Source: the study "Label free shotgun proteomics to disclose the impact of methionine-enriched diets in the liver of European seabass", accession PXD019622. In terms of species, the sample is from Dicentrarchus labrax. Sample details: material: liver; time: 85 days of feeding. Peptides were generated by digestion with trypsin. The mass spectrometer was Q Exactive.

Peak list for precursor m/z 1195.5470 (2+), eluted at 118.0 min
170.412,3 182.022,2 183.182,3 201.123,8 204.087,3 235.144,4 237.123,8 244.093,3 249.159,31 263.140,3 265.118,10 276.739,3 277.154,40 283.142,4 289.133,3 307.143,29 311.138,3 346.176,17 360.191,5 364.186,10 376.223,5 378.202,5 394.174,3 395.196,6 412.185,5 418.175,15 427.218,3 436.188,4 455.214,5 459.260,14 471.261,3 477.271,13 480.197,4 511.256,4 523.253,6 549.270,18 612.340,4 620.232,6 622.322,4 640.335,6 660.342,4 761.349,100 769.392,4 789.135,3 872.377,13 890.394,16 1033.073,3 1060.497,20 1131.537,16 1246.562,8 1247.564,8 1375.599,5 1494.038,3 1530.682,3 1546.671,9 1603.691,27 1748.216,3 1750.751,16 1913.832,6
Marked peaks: 307.143 y2 +C(cam)K | 436.188 y3 +E | 549.270 y4 +L | 761.349 y6 +PD | 890.394 y7 +E | 1060.497 y9 +GL | 1131.537 y10 +A | 1246.562 y11 +D | 1375.599 y12 +E | 1546.671 y14 +GN | 1603.691 y15 +G | 1750.751 y16 +F | 1913.832 y17 +Y | 277.154 b2 +LY | 376.223 b3 +V | 477.271 b4 +T | 640.335 b5 +Y | 289.133 y2-H2O | 418.175 y3-H2O | 872.377 y7-H2O | 459.260 b4-H2O | 622.322 b5-H2O | 769.392 b6-H2O | 249.159 a2 | 612.340 a5 | 201.123 internal VT | 235.144 internal YV-CO | 237.123 internal TY-CO | 244.093 internal NE | 263.140 internal YV | 265.118 internal TY | 283.142 internal YF-CO | 311.138 internal YF | 346.176 internal YVT-H2O | 364.186 internal YVT | 394.174 internal TYF-H2O | 412.185 internal TYF | 455.214 internal LEPD | 511.256 internal VTYF | 1247.564 y11 isotope
Top candidate: LYVTYFGGNEDAGLEPDLEC(cam)K, probability 99%
Formula: C106H156N24O37S | Error: +0.4 ppm | Share of listed intensity explained: 88% | Bond coverage: 15 of 20 | From protein: Alanine--tRNA ligase (AARS, A0A8C4ETP0) | Position in protein: 169-189